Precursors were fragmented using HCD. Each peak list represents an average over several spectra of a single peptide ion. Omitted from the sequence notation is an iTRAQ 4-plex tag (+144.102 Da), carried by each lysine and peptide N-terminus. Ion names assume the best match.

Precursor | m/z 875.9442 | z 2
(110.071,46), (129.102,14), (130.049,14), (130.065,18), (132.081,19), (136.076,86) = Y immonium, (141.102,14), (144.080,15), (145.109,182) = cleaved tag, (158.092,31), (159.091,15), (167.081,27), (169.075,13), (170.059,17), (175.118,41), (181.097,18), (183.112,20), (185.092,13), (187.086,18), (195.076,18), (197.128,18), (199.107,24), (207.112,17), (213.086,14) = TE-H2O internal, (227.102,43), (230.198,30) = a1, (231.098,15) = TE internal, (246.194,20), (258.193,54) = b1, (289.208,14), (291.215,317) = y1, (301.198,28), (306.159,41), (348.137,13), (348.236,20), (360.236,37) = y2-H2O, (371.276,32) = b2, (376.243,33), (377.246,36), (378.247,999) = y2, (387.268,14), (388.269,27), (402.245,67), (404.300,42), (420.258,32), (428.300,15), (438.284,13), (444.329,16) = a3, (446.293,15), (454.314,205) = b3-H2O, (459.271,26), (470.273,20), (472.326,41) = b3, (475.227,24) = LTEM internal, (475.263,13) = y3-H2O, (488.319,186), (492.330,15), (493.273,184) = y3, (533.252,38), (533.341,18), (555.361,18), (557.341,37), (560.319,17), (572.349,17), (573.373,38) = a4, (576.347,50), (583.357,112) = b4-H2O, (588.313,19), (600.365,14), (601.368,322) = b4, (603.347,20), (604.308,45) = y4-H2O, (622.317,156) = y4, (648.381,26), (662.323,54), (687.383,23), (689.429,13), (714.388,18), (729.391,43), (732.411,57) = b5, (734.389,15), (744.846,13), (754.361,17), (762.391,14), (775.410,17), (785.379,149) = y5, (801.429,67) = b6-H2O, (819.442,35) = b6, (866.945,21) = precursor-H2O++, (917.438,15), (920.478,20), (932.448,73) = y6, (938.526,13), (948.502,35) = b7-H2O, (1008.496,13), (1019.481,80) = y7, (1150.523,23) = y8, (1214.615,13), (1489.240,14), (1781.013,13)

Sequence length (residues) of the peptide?
Peptide length = 12 residues.

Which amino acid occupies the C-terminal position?
Lysine, K.

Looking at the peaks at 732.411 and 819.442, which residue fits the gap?
Subtraction gives 87.031, which matches the residue mass of serine (S) (87.032).

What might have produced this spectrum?
ILTEMSFYEDSK
Confidence: 99%
Other possibilities: -

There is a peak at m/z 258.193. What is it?
m/z 258.193 represents b1, namely the first residue (I), charge 1+.